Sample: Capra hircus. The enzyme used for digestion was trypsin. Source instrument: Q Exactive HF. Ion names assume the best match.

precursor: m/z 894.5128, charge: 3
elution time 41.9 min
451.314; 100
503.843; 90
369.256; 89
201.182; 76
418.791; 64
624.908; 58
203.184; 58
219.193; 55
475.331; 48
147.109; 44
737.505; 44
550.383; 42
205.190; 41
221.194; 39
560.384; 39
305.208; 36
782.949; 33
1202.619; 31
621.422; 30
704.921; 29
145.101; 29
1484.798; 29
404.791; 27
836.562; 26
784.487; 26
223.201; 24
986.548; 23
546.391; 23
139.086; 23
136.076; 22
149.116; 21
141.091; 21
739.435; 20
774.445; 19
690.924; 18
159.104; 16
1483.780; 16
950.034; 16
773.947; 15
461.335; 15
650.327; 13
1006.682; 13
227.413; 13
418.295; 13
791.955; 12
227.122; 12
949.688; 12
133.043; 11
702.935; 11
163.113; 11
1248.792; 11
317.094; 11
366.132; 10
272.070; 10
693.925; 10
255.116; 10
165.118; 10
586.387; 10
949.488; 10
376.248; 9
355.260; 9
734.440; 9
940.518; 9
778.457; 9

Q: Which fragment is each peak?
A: 451.314 is y1, 550.383 is y2, 621.422 is y3, 784.487 is y4, 986.548 is y6, 737.505 is b1, 369.256 is b1^2, 836.562 is b2, 418.791 is b2^2, 475.331 is b3^2, 1006.682 is b4, 503.843 is b4^2, 560.384 is b5^2, 1248.792 is b6, 624.908 is b6^2, 704.921 is b7^2, 791.955 is b9^2, 739.435 is b8-H2O^2, 782.949 is b9-H2O^2, 940.518 is b12-H2O^2, 133.043 is imm(C(cam)), 136.076 is imm(Y), 305.208 is whole tag

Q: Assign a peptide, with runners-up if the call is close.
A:
- [iTRAQ8plex]-K[iTRAQ8plex]VIGIEC[Carbamidomethyl]SSISDYAVK[iTRAQ8plex] | 99%